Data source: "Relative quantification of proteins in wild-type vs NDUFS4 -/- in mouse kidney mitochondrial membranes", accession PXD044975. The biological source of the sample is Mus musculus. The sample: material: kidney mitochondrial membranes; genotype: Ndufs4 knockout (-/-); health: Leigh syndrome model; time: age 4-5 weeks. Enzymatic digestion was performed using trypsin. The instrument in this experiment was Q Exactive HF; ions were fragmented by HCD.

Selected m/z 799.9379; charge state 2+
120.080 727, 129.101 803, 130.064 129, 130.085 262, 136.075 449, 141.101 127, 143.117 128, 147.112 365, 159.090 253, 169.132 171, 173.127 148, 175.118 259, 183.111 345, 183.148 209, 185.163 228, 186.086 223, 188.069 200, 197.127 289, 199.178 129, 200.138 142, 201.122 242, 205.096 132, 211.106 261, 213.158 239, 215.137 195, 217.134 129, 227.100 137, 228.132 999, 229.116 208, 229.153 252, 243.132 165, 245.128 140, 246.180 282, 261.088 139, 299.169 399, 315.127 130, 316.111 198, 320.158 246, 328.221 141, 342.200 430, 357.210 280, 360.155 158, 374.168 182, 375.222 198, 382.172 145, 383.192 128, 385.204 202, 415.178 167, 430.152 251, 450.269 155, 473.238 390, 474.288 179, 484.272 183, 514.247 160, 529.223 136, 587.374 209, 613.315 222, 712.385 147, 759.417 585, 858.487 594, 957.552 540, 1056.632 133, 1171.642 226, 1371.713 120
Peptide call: INAEDVVVGDLVEVK, 99%
Elemental formula: C70H119N17O25
Precursor error: +3.1 ppm
Share of listed intensity explained: 50%
Cleavages seen: 12 of 14
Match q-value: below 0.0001
Taxon: Mus musculus
Measured neutral mass: 1597.861 Da
Termini: one end was not made by the enzyme
Identified fragments: y1-H2O at 129.10, y1-NH3 at 130.09, y1 at 147.11, a2 at 200.14, b2-NH3 at 211.11, b2 at 228.13, y2-NH3 at 229.15, y2 at 246.18, b3 at 299.17, NAE internal at 315.13, AED internal at 316.11, LVE internal at 342.20, y3-H2O at 357.21, y3 at 375.22, VGDL internal at 385.20, AEDV internal at 415.18, NAED internal at 430.15, y4 at 474.29, y5 at 587.37, y7 at 759.42, y8 at 858.49, y9 at 957.55, y10 at 1056.63, y11 at 1171.64, y13 at 1371.71